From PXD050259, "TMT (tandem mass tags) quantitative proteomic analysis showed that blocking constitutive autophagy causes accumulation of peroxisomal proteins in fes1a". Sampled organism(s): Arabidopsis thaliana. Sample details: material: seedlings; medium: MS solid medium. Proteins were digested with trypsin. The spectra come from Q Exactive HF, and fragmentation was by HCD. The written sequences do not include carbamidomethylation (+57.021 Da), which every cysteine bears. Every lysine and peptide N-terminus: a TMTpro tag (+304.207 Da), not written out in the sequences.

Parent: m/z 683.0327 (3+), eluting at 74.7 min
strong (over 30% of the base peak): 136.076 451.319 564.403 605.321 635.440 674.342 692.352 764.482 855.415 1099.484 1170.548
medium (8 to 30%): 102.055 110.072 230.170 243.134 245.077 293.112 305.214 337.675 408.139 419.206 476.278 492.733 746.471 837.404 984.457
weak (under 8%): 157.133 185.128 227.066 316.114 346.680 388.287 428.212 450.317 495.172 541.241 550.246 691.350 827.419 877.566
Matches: {"GNESYEDAIEALK": "confident, 99%"}
Mods: only the fixed ones; Calculated mass: 2046.0766 Da; Mass error: -0.2 ppm; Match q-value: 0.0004
What each peak is: 451.32 is y(1); 136.08 is imm Y; 692.35 is b(4); 564.40 is y(2); 674.34 is b(4)-H2O; 635.44 is y(3); 605.32 is b(3); 764.48 is y(4); 855.42 is b(5); 1099.48 is b(7); 408.14 is internal YED; 245.08 is internal ED; 102.06 is imm E; 293.11 is internal YE; 243.13 is internal IE; 476.28 is b(2); 984.46 is b(6); 305.21 is intact tag; 746.47 is y(4)-H2O; 837.40 is b(5)-H2O; 227.07 is internal ED-H2O; 157.13 is internal AI-CO; 495.17 is internal SYED; 827.42 is a(5); 316.11 is internal EDA; 877.57 is y(5); 185.13 is internal AI